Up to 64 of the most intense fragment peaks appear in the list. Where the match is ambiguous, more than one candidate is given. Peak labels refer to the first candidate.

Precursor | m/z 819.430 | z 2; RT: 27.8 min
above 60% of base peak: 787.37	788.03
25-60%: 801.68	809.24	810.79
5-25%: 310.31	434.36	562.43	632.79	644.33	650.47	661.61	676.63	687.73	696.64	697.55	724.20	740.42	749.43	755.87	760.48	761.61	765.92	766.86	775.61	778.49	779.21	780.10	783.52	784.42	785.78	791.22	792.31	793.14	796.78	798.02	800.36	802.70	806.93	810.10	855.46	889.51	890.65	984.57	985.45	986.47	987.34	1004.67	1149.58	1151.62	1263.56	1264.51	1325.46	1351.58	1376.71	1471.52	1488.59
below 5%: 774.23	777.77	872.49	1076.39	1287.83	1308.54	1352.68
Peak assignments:
mz,ion
434.36,y4
562.43,y5 +K
760.48,y7 +VV
889.51,y8 +E
1004.67,y9 +D
1151.62,y10 +M[Oxidation]
632.79,y11++ +L
1351.58,y12 +S
676.63,y12++
740.42,y13++ +K
749.43,b7
1076.39,b10 +EVV
1376.71,b13 +KAT
644.33,y6-NH3
872.49,y8-NH3
986.47,y9-H2O
810.79,parent-H2O++
890.65,y8 isotope
987.34,y9-H2O isotope
1352.68,y12 isotope
Best match: GTKSLM[Oxidation]DEVVKATSR - secure
PTMs: oxidation on M6 | Formula: C67H120N20O25S | Calculated mass: 1636.8454 Da | Explained intensity: 24% | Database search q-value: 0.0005 | Protein's organism: Mus musculus | Measured neutral mass: 1636.845 Da | Residues the ladder does not order: G1-T2, A12-T13, S14-R15

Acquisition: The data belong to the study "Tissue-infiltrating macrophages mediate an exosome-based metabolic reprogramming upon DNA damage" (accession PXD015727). The sample analysed here came from Mus musculus. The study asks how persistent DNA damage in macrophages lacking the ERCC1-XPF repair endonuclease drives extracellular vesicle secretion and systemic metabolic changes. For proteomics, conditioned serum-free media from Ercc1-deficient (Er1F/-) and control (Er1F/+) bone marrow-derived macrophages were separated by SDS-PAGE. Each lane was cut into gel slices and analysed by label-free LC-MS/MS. Sample conditions: run type: fraction series; material: bone marrow-derived macrophage conditioned medium; medium: serum-free medium; time: 24 hours culture; extract: SDS-PAGE gel slices, in-gel trypsin digest. Peptides were generated by digestion with trypsin. MS used: LTQ Orbitrap. MS2 resolution: low (0.5 m/z tolerance).